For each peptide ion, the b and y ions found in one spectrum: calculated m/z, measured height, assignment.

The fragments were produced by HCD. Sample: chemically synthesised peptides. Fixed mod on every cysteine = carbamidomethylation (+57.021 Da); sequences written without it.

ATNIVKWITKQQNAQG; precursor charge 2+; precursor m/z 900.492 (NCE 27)
	pic 173.092 / 33 b2
	pic 287.135 / 94 b3
	pic 400.219 / 100 b4
	pic 499.287 / 90 b5
	pic 706.406 / 36 b12^2
	pic 773.390 / 49 y7
	pic 798.946 / 52 b14^2
	pic 813.462 / 58 b7
	pic 862.976 / 92 b15^2
	pic 874.438 / 77 y8
	pic 926.546 / 53 b8
	pic 987.522 / 43 y9
	pic 1027.594 / 34 b9
	pic 1173.601 / 82 y10
	pic 1301.696 / 70 y11
	pic 1400.765 / 50 y12

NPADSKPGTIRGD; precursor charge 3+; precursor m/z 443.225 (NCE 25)
	pic 212.103 / 18 b2
	pic 230.629 / 6 y4^2
	pic 281.153 / 6 y5^2
	pic 283.140 / 6 b3
	pic 347.167 / 6 y3
	pic 358.190 / 44 y7^2
	pic 384.188 / 3 b8^2
	pic 422.238 / 21 y8^2
	pic 434.712 / 6 b9^2
	pic 460.251 / 15 y4
	pic 465.754 / 44 y9^2
	pic 523.267 / 62 y10^2
	pic 558.786 / 100 y11^2
	pic 561.299 / 6 y5
	pic 607.312 / 44 y12^2
	pic 618.321 / 12 y6
	pic 715.373 / 53 y7

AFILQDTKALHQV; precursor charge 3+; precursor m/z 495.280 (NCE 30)
	pic 118.086 / 7 y1
	pic 219.113 / 64 b2
	pic 246.145 / 19 y2
	pic 332.197 / 10 b3
	pic 348.214 / 1 y6^2
	pic 383.204 / 22 y3
	pic 398.737 / 9 y7^2
	pic 445.281 / 2 b4
	pic 456.251 / 6 y8^2
	pic 496.288 / 6 y4
	pic 520.280 / 41 y9^2
	pic 551.319 / 4 b10^2
	pic 567.325 / 13 y5
	pic 576.822 / 100 y10^2
	pic 633.364 / 84 y11^2
	pic 695.420 / 6 y6
	pic 706.898 / 8 y12^2
	pic 796.468 / 12 y7
	pic 911.495 / 27 y8
	pic 1039.553 / 13 y9
	pic 1152.637 / 3 y10

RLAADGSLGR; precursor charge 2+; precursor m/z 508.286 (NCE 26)
	pic 175.119 / 11 y1
	pic 270.192 / 1 b2
	pic 412.267 / 4 b4
	pic 430.235 / 1 y9^2
	pic 489.278 / 100 y5
	pic 527.294 / 93 b5
	pic 584.315 / 1 b6
	pic 604.305 / 3 y6
	pic 671.347 / 6 b7
	pic 675.342 / 3 y7
	pic 746.379 / 5 y8
	pic 784.431 / 9 b8
	pic 841.453 / 10 b9
	pic 859.463 / 16 y9

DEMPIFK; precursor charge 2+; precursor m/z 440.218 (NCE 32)
	pic 147.113 / 19 y1
	pic 245.077 / 90 b2
	pic 252.663 / 10 y4^2
	pic 294.181 / 92 y2
	pic 318.183 / 1 y5^2
	pic 376.117 / 2 b3
	pic 407.265 / 13 y3
	pic 473.170 / 2 b4
	pic 504.318 / 100 y4
	pic 635.359 / 50 y5
	pic 764.401 / 1 y6

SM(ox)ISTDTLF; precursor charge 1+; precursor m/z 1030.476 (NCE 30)
	pic 166.086 / 1 y1
	pic 235.075 / 100 b2
	pic 279.170 / 2 y2
	pic 348.159 / 56 b3
	pic 435.191 / 22 b4
	pic 536.238 / 3 b5
	pic 651.265 / 6 b6
	pic 683.325 / 2 y6
	pic 752.313 / 15 b7
	pic 865.397 / 4 b8

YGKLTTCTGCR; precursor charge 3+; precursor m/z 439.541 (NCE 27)
	pic 175.119 / 13 y1
	pic 196.589 / 3 y3^2
	pic 221.092 / 8 b2
	pic 247.113 / 9 y4^2
	pic 327.128 / 11 y5^2
	pic 335.150 / 8 y2
	pic 349.187 / 4 b3
	pic 392.171 / 83 y3
	pic 462.271 / 4 b4
	pic 493.219 / 100 y4
	pic 548.766 / 10 y9^2
	pic 563.319 / 11 b5
	pic 577.276 / 78 y10^2
	pic 653.249 / 49 y5
	pic 664.366 / 15 b6
	pic 754.297 / 17 y6
	pic 855.345 / 22 y7
	pic 968.429 / 13 y8

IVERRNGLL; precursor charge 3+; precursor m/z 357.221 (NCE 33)
	pic 132.102 / 14 y1
	pic 213.160 / 2 b2
	pic 245.186 / 2 y2
	pic 327.706 / 2 b5^2
	pic 364.730 / 19 y6^2
	pic 384.727 / 5 b6^2
	pic 413.238 / 24 b7^2
	pic 429.251 / 22 y7^2
	pic 469.780 / 4 b8^2
	pic 478.785 / 100 y8^2
	pic 572.352 / 2 y5
	pic 825.469 / 1 b7

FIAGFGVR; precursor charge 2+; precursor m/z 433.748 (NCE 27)
	pic 175.119 / 2 y1
	pic 261.160 / 13 b2
	pic 331.209 / 2 y3
	pic 332.197 / 1 b3
	pic 478.277 / 2 y4
	pic 535.299 / 16 y5
	pic 606.336 / 100 y6
	pic 719.420 / 5 y7

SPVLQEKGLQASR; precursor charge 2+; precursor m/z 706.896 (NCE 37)
	pic 175.119 / 20 y1
	pic 185.092 / 64 b2
	pic 262.151 / 4 y2
	pic 284.160 / 88 b3
	pic 333.188 / 12 y3
	pic 397.245 / 20 b4
	pic 461.247 / 9 y4
	pic 525.303 / 4 b5
	pic 565.320 / 23 y10^2
	pic 574.331 / 10 y5
	pic 614.854 / 3 y11^2
	pic 631.352 / 76 y6
	pic 654.346 / 4 b6
	pic 663.380 / 18 y12^2
	pic 759.447 / 65 y7
	pic 888.490 / 83 y8
	pic 1016.548 / 100 y9
	pic 1129.632 / 81 y10
	pic 1228.701 / 32 y11

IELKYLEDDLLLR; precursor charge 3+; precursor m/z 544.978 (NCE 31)
	pic 175.119 / 22 y1
	pic 201.147 / 2 y3^2
	pic 243.134 / 72 b2
	pic 257.689 / 2 y4^2
	pic 288.203 / 37 y2
	pic 356.218 / 5 b3
	pic 401.287 / 77 y3
	pic 484.313 / 4 b4
	pic 502.769 / 2 b8^2
	pic 514.371 / 54 y4
	pic 560.282 / 5 b9^2
	pic 575.311 / 1 y9^2
	pic 629.398 / 46 y5
	pic 639.359 / 65 y10^2
	pic 647.376 / 23 b5
	pic 695.901 / 83 y11^2
	pic 744.425 / 70 y6
	pic 760.422 / 58 y12^2
	pic 873.468 / 65 y7
	pic 889.503 / 7 b7
	pic 986.552 / 59 y8
	pic 1004.530 / 2 b8
	pic 1119.557 / 22 b9
	pic 1149.615 / 100 y9
	pic 1232.641 / 5 b10
	pic 1277.710 / 6 y10

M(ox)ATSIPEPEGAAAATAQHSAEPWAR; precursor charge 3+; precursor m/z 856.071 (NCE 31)
	pic 175.119 / 20 y1
	pic 219.080 / 76 b2
	pic 320.127 / 33 b3
	pic 407.159 / 14 b4
	pic 477.233 / 4 y8^2
	pic 520.244 / 5 b5
	pic 529.288 / 42 y4
	pic 541.262 / 12 y9^2
	pic 658.331 / 7 y5
	pic 698.342 / 5 y13^2
	pic 729.368 / 11 y6
	pic 733.860 / 4 y14^2
	pic 797.890 / 10 y16^2
	pic 816.400 / 20 y7
	pic 862.411 / 5 y17^2
	pic 910.937 / 100 y18^2
	pic 953.459 / 22 y8
	pic 975.459 / 8 y19^2
	pic 1023.985 / 85 y20^2
	pic 1080.527 / 6 y21^2
	pic 1081.517 / 18 y9
	pic 1152.554 / 18 y10
	pic 1253.602 / 18 y11
	pic 1324.639 / 20 y12
	pic 1395.676 / 18 y13
	pic 1466.714 / 11 y14
	pic 1594.772 / 8 y16
	pic 1820.867 / 4 y18